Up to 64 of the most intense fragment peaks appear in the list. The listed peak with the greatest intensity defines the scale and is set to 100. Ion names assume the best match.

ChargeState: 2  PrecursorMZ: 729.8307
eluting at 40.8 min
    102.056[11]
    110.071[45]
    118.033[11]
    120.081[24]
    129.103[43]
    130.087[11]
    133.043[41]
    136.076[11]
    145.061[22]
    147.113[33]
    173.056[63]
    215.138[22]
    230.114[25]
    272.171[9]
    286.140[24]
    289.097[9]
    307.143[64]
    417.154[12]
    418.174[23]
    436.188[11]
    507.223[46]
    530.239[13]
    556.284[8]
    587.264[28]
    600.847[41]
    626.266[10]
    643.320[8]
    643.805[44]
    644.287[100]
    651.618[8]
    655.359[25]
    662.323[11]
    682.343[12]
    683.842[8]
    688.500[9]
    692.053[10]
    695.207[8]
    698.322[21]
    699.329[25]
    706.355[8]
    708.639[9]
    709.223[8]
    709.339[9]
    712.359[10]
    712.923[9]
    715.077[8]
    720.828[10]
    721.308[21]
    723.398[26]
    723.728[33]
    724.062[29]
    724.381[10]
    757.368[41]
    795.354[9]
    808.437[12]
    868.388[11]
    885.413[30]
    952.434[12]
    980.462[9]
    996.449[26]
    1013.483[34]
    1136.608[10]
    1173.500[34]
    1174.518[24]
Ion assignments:
147.113,y_1+
307.143,y_2+
436.188,y_3+
507.223,y_4+
644.287,y_5+
757.368,y_6+
1013.483,y_8+
587.264,y_9++
643.805,y_10++
173.056,b_1+
286.140,b_2+
952.434,b_7+
129.103,y_1-H2O+
130.087,y_1-NH3+
626.266,y_5-H2O+
996.449,y_8-NH3+
145.061,a_1+
418.174,a_3+
720.828,parent-H2O++
721.308,parent-NH3++
289.097,int(C[+57.0215]Q)
417.154,int(C[+57.0215]QQ)
530.239,int(LC[+57.0215]QQ)
102.056,Imm-E
110.071,Imm-H
133.043,Imm-C(cam)
Top hit: [+43.0058]-ELC[+57.0215]QQIHAEC[+57.0215]K - very high, 99%
Modifications: carbamylation on the N-terminus, carbamidomethylation on C3 and carbamidomethylation on C10
Chemical formula: C58H95N19O21S2
Matched intensity: 57%
Protein: ATP-dependent RNA helicase DDX42 (DDX42, Q86XP3)
Residues whose order the peaks leave open: none

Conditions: The sample material stems from Homo sapiens. Sample details: strain: U2OS; treatment: hydroxyurea; time: 2 h; extract: His10-SUMO-2 conjugate purification (denaturing). The protease used was trypsin. Precursor fragmentation: HCD.